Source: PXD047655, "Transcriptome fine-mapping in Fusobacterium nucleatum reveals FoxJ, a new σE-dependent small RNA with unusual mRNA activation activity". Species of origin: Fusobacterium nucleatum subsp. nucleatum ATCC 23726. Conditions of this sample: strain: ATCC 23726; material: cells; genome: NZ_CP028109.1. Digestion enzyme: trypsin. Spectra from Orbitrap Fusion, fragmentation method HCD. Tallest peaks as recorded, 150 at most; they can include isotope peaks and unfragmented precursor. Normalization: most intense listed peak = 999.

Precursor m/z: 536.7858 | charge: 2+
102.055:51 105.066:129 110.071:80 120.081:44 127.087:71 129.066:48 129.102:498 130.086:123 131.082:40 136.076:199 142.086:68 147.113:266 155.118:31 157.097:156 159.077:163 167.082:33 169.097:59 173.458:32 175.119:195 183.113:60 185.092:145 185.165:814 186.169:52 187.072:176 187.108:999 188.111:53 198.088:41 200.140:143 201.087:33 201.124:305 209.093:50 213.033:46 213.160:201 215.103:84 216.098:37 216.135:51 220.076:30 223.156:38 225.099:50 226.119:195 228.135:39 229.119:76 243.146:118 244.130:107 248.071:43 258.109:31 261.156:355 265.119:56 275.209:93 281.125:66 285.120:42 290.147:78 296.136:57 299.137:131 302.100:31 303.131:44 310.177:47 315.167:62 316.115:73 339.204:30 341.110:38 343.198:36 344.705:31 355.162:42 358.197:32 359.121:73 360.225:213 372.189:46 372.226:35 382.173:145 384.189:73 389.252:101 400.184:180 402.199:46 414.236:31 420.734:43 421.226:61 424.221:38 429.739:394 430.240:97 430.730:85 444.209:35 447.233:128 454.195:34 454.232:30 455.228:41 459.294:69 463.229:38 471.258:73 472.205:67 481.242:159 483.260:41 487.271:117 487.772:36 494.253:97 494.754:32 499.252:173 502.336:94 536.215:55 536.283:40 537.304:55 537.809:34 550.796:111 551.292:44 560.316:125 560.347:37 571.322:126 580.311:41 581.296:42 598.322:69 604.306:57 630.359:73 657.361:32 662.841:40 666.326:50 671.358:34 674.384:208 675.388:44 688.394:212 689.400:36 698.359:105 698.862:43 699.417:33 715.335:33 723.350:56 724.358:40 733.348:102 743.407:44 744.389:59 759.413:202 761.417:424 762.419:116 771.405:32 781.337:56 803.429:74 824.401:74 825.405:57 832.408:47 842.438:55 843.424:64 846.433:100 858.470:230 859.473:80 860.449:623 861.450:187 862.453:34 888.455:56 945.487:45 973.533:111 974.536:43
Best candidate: DVPSNTVVNK
Posterior probability: 0.99
Theoretical neutral mass: 1071.5560 Da
Error: +0.9 ppm
Intensity explained: 37%
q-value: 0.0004
From protein: peptidylprolyl isomerase (HMPREF0397_0661, D5RBS6)
Protein's organism: Fusobacterium nucleatum
Observed mass: 1071.557 Da
Peak assignments: [(129.102, "y1-H2O+"), (130.086, "y1-NH3+"), (147.113, "y1+"), (187.108, "a2+"), (188.111, "a2+ 13C"), (215.103, "b2+"), (243.146, "y2-H2O+"), (244.130, "y2-NH3+"), (261.156, "y2+"), (281.125, "int. PSN-H2O"), (285.120, "int. SNT-H2O"), (299.137, "int. PSN"), (303.131, "int. SNT"), (315.167, "int. NTV"), (343.198, "y3-NH3+"), (360.225, "y3+"), (400.184, "int. PSNT"), (402.199, "int. SNTV"), (414.236, "int. NTVV"), (420.734, "y8-H2O++"), (421.226, "y8-NH3++"), (429.739, "y8++"), (430.240, "y8++ 13C"), (459.294, "y4+"), (499.252, "int. PSNTV"), (560.347, "y5+"), (598.322, "int. PSNTVV"), (657.361, "y6-NH3+"), (674.384, "y6+"), (675.388, "y6+ 13C"), (743.407, "y7-H2O+"), (744.389, "y7-NH3+"), (761.417, "y7+"), (762.419, "y7+ 13C"), (858.470, "y8+"), (859.473, "y8+ 13C")]